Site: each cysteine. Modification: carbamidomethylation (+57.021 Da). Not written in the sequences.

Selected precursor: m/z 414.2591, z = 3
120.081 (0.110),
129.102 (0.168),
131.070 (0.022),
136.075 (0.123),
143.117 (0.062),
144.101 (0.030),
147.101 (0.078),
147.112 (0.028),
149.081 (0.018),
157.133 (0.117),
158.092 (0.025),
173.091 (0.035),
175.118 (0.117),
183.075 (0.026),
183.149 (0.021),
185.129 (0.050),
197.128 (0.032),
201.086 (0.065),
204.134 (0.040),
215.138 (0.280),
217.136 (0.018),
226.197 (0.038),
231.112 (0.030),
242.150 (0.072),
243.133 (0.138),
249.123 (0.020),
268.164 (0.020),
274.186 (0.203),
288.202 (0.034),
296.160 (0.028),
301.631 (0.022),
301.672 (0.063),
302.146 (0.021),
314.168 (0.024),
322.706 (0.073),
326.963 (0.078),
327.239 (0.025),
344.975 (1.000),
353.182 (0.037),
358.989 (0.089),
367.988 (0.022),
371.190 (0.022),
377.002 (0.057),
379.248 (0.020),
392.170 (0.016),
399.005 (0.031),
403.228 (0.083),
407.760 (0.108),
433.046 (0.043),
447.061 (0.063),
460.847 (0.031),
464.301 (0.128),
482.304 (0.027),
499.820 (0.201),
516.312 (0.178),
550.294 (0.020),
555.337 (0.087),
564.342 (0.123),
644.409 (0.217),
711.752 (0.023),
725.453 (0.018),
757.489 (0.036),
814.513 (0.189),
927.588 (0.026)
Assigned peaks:
157.13  int(AL-CO)
158.09  y1-NH3
173.09  int(EA-CO)
175.12  y1
183.08  int(EA-H2O)
185.13  int(AL)
201.09  int(EA)
215.14  a2
242.15  int(ALG)
243.13  b2
274.19  y2
296.16  b3-H2O
314.17  b3
322.71  y5++
371.19  int(EALG)
379.25  y6++
403.23  y3
407.76  y7++
464.30  y8++
499.82  y9++
516.31  y4
555.34  y10-H2O++
564.34  y10++
644.41  y5
725.45  b7
757.49  y6
814.51  y7
927.59  y8
Candidate: LEALGIKLEVR [99%]
Monoisotopic mass: 1239.7551 Da
Bond coverage: 10 of 10
Precursor neutral mass: 1239.755 Da
Order not fixed by the main ion series: none

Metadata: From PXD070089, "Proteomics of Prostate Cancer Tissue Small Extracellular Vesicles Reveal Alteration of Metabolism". The sample comes from Mus musculus. Conditions of this sample: material: prostate tissue small extracellular vesicles; extract: ultracentrifugation with iodixanol density cushion. The enzyme used for digestion was trypsin. How were the spectra acquired? On Q Exactive HF, using HCD.